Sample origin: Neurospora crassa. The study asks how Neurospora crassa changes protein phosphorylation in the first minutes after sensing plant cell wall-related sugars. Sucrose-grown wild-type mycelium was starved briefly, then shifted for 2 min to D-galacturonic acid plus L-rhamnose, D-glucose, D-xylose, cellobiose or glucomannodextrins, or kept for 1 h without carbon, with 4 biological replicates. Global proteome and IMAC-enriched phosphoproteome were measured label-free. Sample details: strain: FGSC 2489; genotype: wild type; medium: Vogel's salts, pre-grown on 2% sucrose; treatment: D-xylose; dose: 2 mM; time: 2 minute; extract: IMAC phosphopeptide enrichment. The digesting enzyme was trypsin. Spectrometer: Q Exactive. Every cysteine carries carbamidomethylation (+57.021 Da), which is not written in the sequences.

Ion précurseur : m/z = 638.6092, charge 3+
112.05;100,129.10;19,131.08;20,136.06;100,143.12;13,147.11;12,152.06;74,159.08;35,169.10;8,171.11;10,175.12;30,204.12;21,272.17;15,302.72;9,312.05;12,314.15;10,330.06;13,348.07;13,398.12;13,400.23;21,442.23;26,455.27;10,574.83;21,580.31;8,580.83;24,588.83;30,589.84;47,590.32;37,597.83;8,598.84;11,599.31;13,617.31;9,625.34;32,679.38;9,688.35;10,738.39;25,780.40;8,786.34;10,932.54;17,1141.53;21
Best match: TGSDEGRT(+79.97)PPIGVS(+79.97)PQR
Conf.: weak, 50%
Competing matches: TGS(+79.97)DEGRTPPIGVS(+79.97)PQR - very weak, 35%; T(+79.97)GSDEGRTPPIGVS(+79.97)PQR - very weak, 5%
From protein: Cell wall biogenesis protein Mhp1 (NCU04329, Q1K712)
Residues: 118-134
Organism: Neurospora crassa
Observed mass: 1912.806 Da
Interpreted peaks (first sequence):
y1: 175.12
y3: 400.23
b2: 159.08
y6-98: 625.34
y9-98: 932.54
b8-98: 786.34
a2: 131.08